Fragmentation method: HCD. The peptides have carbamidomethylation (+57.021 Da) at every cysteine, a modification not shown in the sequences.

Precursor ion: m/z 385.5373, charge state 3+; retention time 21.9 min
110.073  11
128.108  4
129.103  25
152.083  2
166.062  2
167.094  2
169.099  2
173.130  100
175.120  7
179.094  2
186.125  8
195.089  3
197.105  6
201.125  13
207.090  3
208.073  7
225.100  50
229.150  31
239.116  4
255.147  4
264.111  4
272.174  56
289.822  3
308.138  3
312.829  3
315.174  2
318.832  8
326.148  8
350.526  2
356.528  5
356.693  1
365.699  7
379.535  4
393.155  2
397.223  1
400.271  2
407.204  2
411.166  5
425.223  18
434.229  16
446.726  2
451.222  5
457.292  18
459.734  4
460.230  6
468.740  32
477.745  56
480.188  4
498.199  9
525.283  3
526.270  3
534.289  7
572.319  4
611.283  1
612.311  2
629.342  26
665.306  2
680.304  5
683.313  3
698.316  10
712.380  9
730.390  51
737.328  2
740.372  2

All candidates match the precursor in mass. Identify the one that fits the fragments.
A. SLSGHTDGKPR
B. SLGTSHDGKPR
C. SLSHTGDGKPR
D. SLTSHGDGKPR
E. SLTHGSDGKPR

C.

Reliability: almost certain
Annotation: 110.07: Imm-H; 173.13: a2+; 175.12: y1+; 186.13: int GK; 197.11: int SH-CO; 201.13: b2+; 207.09: int SH-H2O; 225.10: int SH; 229.15: y4++; 239.12: int HT; 255.15: y2-NH3+; 272.17: y2+; 289.82: y8+++; 308.14: int SHT-H2O; 315.17: y6++; 318.83: y9+++; 326.15: int SHT; 356.53: y10+++; 356.69: y7-H2O++; 365.70: y7++; 379.54: prec-H2O+++; 400.27: y3+; 407.20: b4-H2O+; 411.17: int HTGD; 425.22: y8-H2O++; 434.23: y8++; 457.29: y4+; 468.74: y9-H2O++; 477.75: y9++; 525.28: y10-H2O++; 526.27: b5+; 534.29: y10++; 572.32: y5+; 612.31: y6-NH3+; 629.34: y6+; 680.30: b7-H2O+; 698.32: b7+; 712.38: y7-H2O+; 730.39: y7+; 737.33: b8-H2O+